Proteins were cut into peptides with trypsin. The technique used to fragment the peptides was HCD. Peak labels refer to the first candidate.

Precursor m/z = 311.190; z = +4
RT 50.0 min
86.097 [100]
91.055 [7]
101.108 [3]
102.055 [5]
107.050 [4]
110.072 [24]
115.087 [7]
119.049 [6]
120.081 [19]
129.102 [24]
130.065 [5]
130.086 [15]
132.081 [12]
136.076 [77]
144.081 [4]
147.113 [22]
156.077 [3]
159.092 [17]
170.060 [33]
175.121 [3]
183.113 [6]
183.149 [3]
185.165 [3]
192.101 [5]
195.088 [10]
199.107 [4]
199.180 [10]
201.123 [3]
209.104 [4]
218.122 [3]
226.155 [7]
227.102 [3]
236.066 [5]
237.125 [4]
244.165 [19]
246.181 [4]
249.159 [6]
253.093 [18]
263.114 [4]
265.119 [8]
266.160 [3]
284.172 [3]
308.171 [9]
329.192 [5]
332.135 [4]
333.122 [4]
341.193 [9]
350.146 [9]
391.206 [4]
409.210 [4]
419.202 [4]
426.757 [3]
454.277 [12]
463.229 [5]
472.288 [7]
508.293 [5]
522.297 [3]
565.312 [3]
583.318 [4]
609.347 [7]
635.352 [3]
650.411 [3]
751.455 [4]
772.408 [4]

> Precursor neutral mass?
(m/z − 1.00728) × 4 = 1240.731 Da.

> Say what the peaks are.
147.11 -> y1; 244.17 -> y2; 650.41 -> y5; 751.46 -> y6; 426.76 -> y7++; 508.29 -> y8++; 129.10 -> y1-H2O; 130.09 -> y1-NH3; 226.16 -> y2-H2O; 199.18 -> a2; 237.13 -> YT-CO internal; 265.12 -> YT internal; 472.29 -> TTLR internal; 86.10 -> imm(L/I); 101.11 -> imm(K); 110.07 -> imm(H); 136.08 -> imm(Y)

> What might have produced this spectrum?
LLYTTLRHPK 99%